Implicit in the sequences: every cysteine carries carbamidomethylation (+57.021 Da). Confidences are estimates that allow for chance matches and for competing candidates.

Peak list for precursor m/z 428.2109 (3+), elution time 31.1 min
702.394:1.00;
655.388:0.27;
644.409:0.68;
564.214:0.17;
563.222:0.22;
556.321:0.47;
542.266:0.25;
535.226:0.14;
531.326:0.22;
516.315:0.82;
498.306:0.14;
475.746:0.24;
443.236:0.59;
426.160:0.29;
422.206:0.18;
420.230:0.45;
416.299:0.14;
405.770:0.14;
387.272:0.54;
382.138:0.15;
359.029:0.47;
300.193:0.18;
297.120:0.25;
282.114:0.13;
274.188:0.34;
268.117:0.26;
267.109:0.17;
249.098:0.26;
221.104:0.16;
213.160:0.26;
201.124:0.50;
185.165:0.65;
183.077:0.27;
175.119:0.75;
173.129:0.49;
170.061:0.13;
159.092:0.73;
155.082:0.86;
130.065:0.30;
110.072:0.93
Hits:
* QADEHWEIVR	99%
Elemental formula: C56H83N17O18
Monoisotopic mass: 1281.6102 Da
Mass error: +0.5 ppm
Intensity explained: 59%
Backbone bonds with an ion: 7 of 9
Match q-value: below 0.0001
Species: Frankia alni
Observed mass: 1281.611 Da
Residues whose order the peaks leave open: Q1-A2, D3-E4
Fragment annotation:
imm(H) 110.072
imm(W) 159.092
y1 175.119
b2-NH3 183.077
int(IV-CO) 185.165
int(IV) 213.160
int(EH-H2O) 249.098
int(EH) 267.109
y2 274.188
b5-H2O²⁺ 282.114
b3-H2O 297.120
int(DEH) 382.138
y3 387.272
y6²⁺ 420.230
parent-H2O³⁺ 422.206
b4-H2O 426.160
y7-H2O²⁺ 475.746
y4-H2O 498.306
y4 516.315
y8²⁺ 542.266
b5-H2O 563.222
y5 702.394

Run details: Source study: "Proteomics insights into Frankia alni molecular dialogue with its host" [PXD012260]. Species: Frankia alni ACN14a. Experimental condition: strain: ACN14a. Proteins were cut into peptides with trypsin. The peptides were measured on Q Exactive.